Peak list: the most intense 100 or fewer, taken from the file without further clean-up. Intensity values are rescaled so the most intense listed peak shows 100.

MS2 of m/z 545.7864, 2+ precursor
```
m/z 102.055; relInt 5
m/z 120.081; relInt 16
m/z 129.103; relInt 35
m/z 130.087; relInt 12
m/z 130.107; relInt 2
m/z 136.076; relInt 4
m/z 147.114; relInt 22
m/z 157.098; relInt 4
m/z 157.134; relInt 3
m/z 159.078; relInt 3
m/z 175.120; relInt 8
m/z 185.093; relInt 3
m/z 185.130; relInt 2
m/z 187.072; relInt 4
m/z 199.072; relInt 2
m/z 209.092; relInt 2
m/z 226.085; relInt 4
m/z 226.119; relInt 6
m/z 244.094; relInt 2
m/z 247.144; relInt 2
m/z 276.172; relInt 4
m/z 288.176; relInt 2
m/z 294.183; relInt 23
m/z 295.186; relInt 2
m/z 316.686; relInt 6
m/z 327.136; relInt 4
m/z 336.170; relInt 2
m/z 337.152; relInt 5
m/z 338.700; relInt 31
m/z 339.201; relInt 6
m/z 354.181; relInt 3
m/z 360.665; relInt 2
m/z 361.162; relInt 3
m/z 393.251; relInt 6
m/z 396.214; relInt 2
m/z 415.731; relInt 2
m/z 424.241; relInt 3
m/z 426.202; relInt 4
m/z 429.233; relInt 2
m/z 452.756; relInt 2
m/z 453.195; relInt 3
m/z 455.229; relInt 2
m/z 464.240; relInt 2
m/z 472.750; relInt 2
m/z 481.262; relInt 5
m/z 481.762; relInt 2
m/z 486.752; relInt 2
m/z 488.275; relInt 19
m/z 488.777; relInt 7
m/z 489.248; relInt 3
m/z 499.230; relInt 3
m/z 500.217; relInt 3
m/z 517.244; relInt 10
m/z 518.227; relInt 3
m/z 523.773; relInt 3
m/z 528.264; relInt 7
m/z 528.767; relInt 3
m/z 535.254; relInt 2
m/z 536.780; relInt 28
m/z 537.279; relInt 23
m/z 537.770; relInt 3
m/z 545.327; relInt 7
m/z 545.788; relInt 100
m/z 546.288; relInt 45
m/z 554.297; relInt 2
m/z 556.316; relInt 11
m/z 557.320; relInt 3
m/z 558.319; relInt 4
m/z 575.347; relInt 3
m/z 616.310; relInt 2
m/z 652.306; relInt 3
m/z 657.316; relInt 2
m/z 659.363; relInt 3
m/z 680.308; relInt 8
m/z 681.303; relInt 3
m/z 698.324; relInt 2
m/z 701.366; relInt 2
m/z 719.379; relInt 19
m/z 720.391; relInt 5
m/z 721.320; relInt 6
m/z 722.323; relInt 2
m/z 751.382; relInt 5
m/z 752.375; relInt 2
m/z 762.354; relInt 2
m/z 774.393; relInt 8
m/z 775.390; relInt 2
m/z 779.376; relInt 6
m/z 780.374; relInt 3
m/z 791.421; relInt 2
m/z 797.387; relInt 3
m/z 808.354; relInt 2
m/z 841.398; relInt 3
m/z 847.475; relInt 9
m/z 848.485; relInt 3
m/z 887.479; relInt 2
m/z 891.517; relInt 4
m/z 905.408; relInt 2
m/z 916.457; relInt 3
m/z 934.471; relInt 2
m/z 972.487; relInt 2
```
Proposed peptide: ENKYYVFK (0.99)
Modified residues: none
Chemical formula: C53H75N11O14
Monoisotopic mass: 1089.5495 Da
Precursor mass error: +8.0 ppm
Intensity explained: 65%
Bond coverage: 7 of 7
Protein match: Adenylyl-sulfate reductase (DEACI_0465, A0A8S0XAH9)
Residues: 182-189
Protein's organism: Acididesulfobacillus acetoxydans
Observed mass: 1089.558 Da
Residues whose order the peaks leave open: none
Peak annotations: 545.788 precursor++, 546.288 precursor++ iso1, 129.103 y1-H2O, 536.780 precursor-H2O++, 294.183 y2, 537.279 precursor-H2O++ iso1, 147.114 y1, 719.379 y5, 120.081 imm(F), 130.087 y1-NH3, 556.316 y4, 517.244 b4-H2O, 847.475 y6, 680.308 b5-H2O, 393.251 y3, 779.376 b6-H2O, 102.055 a1, 481.262 y7++, 226.085 b2-H2O, 136.076 imm(Y), 426.202 YYV internal, 327.136 YY internal, 276.172 y2-H2O, 424.241 y6++, 780.374 b6-H2O iso1, 354.181 b3-H2O, 848.485 y6 iso1, 518.227 b4-NH3, 797.387 b6, 557.320 y4 iso1, 535.254 b4, 554.297 KYYV internal, 295.186 y2 iso1, 472.750 y7-NH3++, 455.229 KYY internal, 415.731 y6-NH3++, 698.324 b5, 244.094 b2, 247.144 VF internal, 130.107 y1-H2O iso1, 481.762 y7++ iso1

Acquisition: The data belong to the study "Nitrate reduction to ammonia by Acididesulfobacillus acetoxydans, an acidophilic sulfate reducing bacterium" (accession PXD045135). Species: Acididesulfobacillus acetoxydans. Experimental condition: strain: DSM 29876; material: cells; medium: anoxic basal medium with glycerol and yeast extract; time: mid-exponential phase; treatment: sulfate as electron acceptor (20 mM sulfate). Digest: trypsin. Run on Orbitrap Exploris 480, fragmented with HCD.